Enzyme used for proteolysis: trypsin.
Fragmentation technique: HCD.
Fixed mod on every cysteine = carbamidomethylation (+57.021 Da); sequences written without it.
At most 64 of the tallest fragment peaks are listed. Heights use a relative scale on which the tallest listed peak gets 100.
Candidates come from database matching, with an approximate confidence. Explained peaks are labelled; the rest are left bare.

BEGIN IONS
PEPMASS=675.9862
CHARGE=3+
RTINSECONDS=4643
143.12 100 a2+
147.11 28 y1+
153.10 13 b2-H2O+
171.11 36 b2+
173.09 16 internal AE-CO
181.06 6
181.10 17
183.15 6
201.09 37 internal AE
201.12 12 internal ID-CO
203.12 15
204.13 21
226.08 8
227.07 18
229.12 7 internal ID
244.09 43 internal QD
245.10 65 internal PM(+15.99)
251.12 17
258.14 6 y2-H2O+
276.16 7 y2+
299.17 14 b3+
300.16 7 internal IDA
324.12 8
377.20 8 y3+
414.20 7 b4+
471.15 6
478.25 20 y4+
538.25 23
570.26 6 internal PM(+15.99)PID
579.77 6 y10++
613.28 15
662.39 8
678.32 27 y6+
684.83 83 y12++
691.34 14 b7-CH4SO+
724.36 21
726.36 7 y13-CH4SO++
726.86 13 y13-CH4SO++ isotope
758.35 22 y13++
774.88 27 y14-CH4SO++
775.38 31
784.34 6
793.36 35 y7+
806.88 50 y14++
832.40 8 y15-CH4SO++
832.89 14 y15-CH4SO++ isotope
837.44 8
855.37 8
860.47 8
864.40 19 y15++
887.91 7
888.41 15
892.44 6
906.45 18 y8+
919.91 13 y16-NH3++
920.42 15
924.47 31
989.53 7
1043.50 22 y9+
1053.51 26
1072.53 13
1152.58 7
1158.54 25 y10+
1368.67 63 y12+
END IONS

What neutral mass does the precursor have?
The calculation (m/z − 1.00728) × 3 returns 2024.937 Da.

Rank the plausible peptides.
GLQDPM(+15.99)PIDHIDAETTEK
Confidence: high